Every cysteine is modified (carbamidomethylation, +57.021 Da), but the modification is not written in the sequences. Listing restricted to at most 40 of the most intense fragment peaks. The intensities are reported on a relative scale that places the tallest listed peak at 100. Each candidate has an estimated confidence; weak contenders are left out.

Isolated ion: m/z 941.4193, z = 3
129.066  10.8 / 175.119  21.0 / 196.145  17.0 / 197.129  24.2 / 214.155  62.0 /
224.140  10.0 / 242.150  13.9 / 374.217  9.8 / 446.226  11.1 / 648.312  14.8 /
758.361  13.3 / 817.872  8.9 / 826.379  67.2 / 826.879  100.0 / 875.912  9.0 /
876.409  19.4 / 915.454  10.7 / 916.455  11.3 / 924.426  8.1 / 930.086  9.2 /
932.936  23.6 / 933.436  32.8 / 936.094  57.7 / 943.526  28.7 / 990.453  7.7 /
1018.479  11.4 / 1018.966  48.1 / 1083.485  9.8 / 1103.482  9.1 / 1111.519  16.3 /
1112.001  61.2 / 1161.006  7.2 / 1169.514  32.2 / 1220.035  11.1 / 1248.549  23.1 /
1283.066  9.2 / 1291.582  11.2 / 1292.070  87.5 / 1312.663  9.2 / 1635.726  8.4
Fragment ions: no ion series assigned
Candidate sequences: no reliable match
Neutral mass: 2821.236 Da

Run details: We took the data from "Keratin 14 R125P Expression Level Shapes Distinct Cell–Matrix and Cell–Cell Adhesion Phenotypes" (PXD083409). Sample source (organism): Homo sapiens. The study asks how the expression level of the dominant keratin 14 R125P mutation, which causes epidermolysis bullosa simplex, reshapes the adhesome and matrisome. Integrin adhesion complexes were isolated from isogenic human keratinocyte lines expressing defined ratios of wild-type and mutant K14 and quantified by label-free spectral-count proteomics. Sample details: material: integrin adhesion complexes from keratinocytes; time: 72 h culture; extract: DTBP-crosslinked integrin adhesion complex isolation, in-gel trypsin digestion. The sample was digested using trypsin. The experiment used Q Exactive HF as its mass spectrometer.